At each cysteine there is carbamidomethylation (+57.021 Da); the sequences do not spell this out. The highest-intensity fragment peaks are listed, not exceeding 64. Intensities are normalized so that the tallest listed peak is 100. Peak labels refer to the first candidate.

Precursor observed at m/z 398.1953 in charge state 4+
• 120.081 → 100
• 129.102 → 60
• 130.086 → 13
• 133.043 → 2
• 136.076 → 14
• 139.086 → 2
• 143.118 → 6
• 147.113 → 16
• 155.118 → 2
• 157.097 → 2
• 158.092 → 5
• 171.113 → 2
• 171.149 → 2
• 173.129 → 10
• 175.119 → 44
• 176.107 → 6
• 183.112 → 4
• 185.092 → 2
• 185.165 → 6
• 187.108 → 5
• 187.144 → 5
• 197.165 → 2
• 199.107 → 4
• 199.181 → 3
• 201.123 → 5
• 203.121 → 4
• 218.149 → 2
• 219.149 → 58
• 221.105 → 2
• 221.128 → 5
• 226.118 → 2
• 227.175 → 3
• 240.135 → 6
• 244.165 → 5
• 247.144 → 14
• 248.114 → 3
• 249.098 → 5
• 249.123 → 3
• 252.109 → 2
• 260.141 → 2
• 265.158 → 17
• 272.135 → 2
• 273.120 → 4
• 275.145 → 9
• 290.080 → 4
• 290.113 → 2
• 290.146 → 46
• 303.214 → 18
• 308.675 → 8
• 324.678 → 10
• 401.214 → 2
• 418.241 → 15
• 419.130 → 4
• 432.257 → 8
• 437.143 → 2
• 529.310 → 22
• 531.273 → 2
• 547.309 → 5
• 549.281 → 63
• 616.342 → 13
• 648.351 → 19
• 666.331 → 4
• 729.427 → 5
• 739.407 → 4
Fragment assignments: 175.119 [y(1)], 303.214 [y(2)], 432.257 [y(3)], 529.310 [y(4)], 265.158 [y(4)(2+)], 616.342 [y(5)], 308.675 [y(5)(2+)], 729.427 [y(6)], 290.080 [b(2)], 158.092 [y(1)-NH3], 133.043 [a(1)]
Potential peptides:
1) CEKNDDVLSPEKR 99%
Modifications: only the fixed ones | Calculated mass: 1588.7515 Da | Precursor error: +0.4 ppm | Cleavages seen: 7 of 12 | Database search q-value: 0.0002 | Protein match: Protein GrpE (grpE, Q73Q17) | Position in protein: 63-75 | Protein's organism: Treponema denticola | Stretches of unproven order: C1-E2, K3-V7

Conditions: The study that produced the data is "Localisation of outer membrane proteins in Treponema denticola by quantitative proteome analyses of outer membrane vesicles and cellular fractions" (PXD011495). Species sampled: Treponema denticola ATCC 35405. The protease used was trypsin. The mass spectrometer used for acquisition was Q Exactive.